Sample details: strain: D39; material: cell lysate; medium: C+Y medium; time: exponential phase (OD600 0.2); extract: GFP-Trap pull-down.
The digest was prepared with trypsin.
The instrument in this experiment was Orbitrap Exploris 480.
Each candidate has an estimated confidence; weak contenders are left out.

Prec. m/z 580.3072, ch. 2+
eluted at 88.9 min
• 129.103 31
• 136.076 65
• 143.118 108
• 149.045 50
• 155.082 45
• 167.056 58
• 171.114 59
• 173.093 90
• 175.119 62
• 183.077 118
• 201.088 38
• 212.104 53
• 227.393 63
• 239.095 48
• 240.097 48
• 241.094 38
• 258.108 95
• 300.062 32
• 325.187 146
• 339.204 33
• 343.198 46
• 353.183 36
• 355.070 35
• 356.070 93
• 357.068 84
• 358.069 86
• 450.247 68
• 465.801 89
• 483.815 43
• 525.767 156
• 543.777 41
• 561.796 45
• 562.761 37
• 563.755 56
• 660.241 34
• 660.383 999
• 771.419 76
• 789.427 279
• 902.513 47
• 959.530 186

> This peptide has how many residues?
It has 10 residues.

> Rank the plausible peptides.
EAGLEPIQFR
Reliability: almost certain

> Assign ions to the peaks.
143.118 is int. GL-CO; 171.114 is int. GL; 173.093 is a2; 175.119 is y1; 183.077 is b2-H2O; 201.088 is b2; 240.097 is b3-H2O; 258.108 is b3; 339.204 is int. PIQ; 353.183 is b4-H2O; 450.247 is y3; 660.383 is y5; 771.419 is y6-H2O; 789.427 is y6; 902.513 is y7; 959.530 is y8